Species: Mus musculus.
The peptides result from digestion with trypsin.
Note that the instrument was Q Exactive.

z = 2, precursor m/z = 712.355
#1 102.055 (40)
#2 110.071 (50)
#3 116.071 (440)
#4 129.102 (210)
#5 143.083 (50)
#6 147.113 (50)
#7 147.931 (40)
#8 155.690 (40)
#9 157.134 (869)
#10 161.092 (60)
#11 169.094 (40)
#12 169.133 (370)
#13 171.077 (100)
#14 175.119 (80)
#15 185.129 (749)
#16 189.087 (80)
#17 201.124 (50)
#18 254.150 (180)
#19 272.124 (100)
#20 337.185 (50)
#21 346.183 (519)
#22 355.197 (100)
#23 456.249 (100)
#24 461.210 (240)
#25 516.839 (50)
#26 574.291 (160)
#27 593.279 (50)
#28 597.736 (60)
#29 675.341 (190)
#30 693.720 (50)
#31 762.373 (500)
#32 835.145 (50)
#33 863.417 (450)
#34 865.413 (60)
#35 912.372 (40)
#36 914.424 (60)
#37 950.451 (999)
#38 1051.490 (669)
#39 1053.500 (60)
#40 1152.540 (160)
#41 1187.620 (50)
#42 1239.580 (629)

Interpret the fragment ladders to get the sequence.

The precursor's neutral mass is 1422.695 Da, given m/z 712.355 and charge 2+.

y ladder, starting at 19.018 for water plus a proton, read from the C-terminus:
y1 175.119: +156.101 = R
y3 346.183: +171.064 = a gap consistent with G + N
y4 461.210: +115.027 = a mass that would fit D
y5 574.291: +113.081 = L/I
y6 675.341: +101.050 = T
y7 762.373: +87.032 = S
y8 863.417: +101.044 = T
y9 950.451: +87.034 = S
y10 1051.490: +101.039 = T
y11 1152.540: +101.050 = T
y12 1239.580: +87.040 = S
Going from the last y ion to the whole peptide (MH+): 184.12 = a gap consistent with A + L/I

That gives {184.12}STTSTSTL{115.027}{171.064}R; these steps do not settle the rest. Each L may be isoleucine.

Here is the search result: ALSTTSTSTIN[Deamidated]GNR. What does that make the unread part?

Gap 184.12 -> AL (184.121)
Gap 115.027 -> N[Deamidated] (115.027)
Gap 171.064 -> GN (171.064)
Whole peptide: calculated 1422.695 Da, measured 1422.695.

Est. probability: 99%
Peak assignments:
175.12 → y1
346.18 → y3
461.21 → y4
574.29 → y5
675.34 → y6
762.37 → y7
863.42 → y8
950.45 → y9
1051.49 → y10
1152.54 → y11
1239.58 → y12
185.13 → b2
254.15 → b3-H2O
355.20 → b4-H2O
456.25 → b5-H2O
157.13 → a2
161.09 → int ST-CO
171.08 → int ST-H2O
189.09 → int ST
201.12 → int LS